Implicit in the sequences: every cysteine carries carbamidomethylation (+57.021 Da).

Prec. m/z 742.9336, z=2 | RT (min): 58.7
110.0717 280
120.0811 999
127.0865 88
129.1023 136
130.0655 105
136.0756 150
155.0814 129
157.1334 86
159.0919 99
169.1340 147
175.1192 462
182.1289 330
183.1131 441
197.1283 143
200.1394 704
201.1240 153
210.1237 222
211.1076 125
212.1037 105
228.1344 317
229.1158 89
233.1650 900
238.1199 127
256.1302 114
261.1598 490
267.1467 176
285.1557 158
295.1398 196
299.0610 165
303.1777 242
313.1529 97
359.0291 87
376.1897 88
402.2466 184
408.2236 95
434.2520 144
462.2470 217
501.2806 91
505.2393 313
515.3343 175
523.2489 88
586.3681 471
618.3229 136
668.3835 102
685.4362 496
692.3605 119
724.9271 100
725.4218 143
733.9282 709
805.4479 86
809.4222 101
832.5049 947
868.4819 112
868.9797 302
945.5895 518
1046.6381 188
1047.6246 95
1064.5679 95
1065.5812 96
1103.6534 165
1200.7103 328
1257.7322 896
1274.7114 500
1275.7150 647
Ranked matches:
#1 QVGPGTLFVALVGAR, 0.99
Chemical formula: C68H113N19O18
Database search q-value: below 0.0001
Protein: UDP-N-acetylmuramoyl-tripeptide--D-alanyl-D-alanine ligase (murF, Q0RNP5)
Residues: 36-50
Interpreted peaks:
120.0811	imm. F
127.0865	int GP-CO
155.0814	int GP
175.1192	y1
200.1394	a2
210.1237	b2-H2O
211.1076	b2-NH3
212.1037	int GPG
228.1344	b2
233.1650	int LF-CO
238.1199	int PGT-H2O
256.1302	int PGT
261.1598	int LF
267.1467	b3-H2O
285.1557	b3
303.1777	y3
313.1529	int GPGT
402.2466	y4
515.3343	y5
523.2489	b6-NH3
586.3681	y6
685.4362	y7
733.9282	p-H2O 2+
832.5049	y8
945.5895	y9
1046.6381	y10
1103.6534	y11
1200.7103	y12
1257.7322	y13

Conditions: Sample: Frankia alni ACN14a. Sample conditions: strain: ACN14a. The protein sample was treated with trypsin for digestion. MS/MS acquired on Q Exactive.